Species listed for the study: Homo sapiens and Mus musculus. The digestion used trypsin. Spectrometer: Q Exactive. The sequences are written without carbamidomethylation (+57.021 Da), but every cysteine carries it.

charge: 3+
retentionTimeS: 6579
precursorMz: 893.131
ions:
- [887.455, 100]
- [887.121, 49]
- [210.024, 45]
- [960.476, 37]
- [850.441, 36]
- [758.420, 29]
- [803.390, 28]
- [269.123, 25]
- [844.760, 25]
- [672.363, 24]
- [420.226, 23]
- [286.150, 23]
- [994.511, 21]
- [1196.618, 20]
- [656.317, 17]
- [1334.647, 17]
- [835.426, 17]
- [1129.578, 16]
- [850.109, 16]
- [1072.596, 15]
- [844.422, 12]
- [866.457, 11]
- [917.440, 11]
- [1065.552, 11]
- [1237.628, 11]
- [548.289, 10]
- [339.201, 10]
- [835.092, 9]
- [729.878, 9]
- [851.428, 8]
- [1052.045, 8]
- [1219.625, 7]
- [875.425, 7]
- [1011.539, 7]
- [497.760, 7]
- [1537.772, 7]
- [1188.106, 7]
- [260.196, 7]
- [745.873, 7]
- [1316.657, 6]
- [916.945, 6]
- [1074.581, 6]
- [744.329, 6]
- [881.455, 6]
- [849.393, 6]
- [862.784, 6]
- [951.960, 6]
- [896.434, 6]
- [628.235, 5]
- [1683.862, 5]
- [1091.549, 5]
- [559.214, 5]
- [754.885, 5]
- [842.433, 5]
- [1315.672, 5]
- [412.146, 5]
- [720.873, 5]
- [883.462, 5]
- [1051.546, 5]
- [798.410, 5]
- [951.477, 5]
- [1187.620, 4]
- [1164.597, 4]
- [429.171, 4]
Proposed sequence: ERPLCPLQPQN(+0.98)RDWKPLQCLK
ID confidence: 0.99
Modifications: deamidation on N11
Cleavages seen: 15 of 20
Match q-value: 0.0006
Residues whose order the peaks leave open: P3-C5, P6-L7, P16-L17, L20-K21
Fragment assignments:
- 260.20: y(2)
- 269.12: b(2)-17
- 286.15: b(2)
- 339.20: int PLQ
- 420.23: y(3)
- 497.76: b(8)^2
- 548.29: y(4)
- 656.32: b(5)
- 672.36: y(10)^2
- 720.87: y(11)-18^2
- 729.88: y(11)^2
- 745.87: b(12)^2
- 758.42: y(6)
- 803.39: b(13)^2
- 842.43: y(13)^2
- 850.11: y(20)^3
- 850.44: y(20)^3+i
- 866.46: b(7)
- 887.12: precursor-18^3
- 887.46: precursor-17^3
- 896.43: b(14)^2
- 951.48: b(15)-18^2
- 951.96: b(15)-17^2
- 960.48: b(15)^2
- 994.51: b(8)
- 1011.54: y(16)^2
- 1065.55: b(17)^2
- 1072.60: y(8)
- 1091.55: b(9)
- 1129.58: b(18)^2
- 1187.62: y(9)
- 1188.11: y(19)-17^2
- 1196.62: y(19)^2
- 1219.63: b(10)
- 1334.65: b(11)
- 1683.86: y(13)